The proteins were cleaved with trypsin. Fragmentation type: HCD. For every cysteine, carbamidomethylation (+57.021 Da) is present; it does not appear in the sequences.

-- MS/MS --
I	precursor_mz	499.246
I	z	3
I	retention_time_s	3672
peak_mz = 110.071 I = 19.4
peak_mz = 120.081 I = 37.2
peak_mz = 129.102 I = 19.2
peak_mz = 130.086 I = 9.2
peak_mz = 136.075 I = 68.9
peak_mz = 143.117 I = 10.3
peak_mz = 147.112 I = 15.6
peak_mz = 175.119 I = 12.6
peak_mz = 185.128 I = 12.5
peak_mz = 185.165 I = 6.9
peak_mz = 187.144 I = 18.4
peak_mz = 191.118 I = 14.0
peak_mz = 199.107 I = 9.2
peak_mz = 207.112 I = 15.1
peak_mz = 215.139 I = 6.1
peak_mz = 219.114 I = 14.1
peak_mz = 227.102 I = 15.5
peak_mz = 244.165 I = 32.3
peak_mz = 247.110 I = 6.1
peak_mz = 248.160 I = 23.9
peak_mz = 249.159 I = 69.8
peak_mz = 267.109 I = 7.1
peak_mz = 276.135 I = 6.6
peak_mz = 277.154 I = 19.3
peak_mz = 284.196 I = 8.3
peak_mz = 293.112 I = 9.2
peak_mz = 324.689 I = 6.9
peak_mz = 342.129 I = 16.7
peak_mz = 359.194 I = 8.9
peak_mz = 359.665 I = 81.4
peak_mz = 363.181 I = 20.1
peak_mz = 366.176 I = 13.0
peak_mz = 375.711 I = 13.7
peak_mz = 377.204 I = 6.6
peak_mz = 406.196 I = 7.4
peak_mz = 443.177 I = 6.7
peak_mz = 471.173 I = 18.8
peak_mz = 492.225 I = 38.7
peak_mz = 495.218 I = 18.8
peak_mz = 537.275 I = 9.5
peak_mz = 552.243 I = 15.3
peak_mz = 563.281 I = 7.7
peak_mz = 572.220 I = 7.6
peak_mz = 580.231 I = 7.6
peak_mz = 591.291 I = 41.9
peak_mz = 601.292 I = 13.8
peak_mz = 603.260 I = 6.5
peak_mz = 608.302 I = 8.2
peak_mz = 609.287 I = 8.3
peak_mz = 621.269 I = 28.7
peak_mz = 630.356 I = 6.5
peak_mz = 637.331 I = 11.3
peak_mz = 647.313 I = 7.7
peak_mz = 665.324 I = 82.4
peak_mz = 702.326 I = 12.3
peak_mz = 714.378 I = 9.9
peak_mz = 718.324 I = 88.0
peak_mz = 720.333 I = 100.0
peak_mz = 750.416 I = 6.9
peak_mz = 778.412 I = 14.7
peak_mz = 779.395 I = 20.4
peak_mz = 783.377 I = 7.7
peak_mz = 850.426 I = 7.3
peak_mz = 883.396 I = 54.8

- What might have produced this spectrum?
  1) LDHELGIPEDETK (prob. 0.99)

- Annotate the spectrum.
  110.07 immonium H, 129.10 y(1)-H2O, 130.09 y(1)-NH3, 147.11 y(1), 248.16 y(2), 284.20 int(LGI), 342.13 int(PED), 359.19 y(3)-H2O, 359.67 y(6)²⁺, 366.18 b(3), 377.20 y(3), 471.17 int(PEDE), 492.23 y(4), 495.22 b(4), 572.22 int(PEDET), 603.26 y(5)-H2O, 608.30 b(5), 621.27 y(5), 637.33 a(6), 647.31 b(6)-H2O, 665.32 b(6), 718.32 y(6), 750.42 a(7), 778.41 b(7)